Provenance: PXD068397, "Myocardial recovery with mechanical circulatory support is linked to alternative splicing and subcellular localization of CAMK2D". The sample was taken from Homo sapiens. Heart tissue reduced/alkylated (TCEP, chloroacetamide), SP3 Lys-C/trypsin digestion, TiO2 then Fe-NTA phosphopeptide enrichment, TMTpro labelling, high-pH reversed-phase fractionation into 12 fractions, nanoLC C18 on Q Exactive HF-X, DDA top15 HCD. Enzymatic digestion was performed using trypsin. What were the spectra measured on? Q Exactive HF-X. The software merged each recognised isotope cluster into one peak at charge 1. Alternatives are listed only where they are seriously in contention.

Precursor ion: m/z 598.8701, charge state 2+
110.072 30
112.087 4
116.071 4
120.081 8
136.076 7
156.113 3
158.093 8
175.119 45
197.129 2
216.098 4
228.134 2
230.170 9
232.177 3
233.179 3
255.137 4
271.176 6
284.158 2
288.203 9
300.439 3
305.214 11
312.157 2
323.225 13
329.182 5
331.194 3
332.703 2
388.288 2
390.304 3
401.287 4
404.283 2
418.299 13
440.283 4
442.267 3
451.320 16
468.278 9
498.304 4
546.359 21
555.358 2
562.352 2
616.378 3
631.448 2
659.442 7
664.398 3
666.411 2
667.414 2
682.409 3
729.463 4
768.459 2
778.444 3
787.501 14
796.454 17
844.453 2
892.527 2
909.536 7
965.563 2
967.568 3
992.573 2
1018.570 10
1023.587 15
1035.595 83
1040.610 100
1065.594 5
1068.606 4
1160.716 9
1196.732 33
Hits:
* (+304.21)-YITNLLR (very strong)
Calculated monoisotopic mass: 1195.7249 Da | Matched intensity: 31% | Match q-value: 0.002 | Protein match: Nebulette (NEBL, O76041) | Position in protein: 402-408 | Residues whose order the peaks leave open: none
Interpreted peaks:
- R-NH3 immonium, 112.087
- Y immonium, 136.076
- y1-NH3, 158.093
- y1, 175.119
- y2-NH3, 271.176
- y2, 288.203
- cleaved tag, 305.214
- int(ITN), 329.182
- y3, 401.287
- a1, 440.283
- int(ITNL), 442.267
- b1, 468.278
- y4-NH3, 498.304
- y5, 616.378
- b3-H2O, 664.398
- b3, 682.409
- y6, 729.463
- a4, 768.459
- b4-H2O, 778.444
- b4, 796.454
- b5, 909.536
- precursor, 1196.732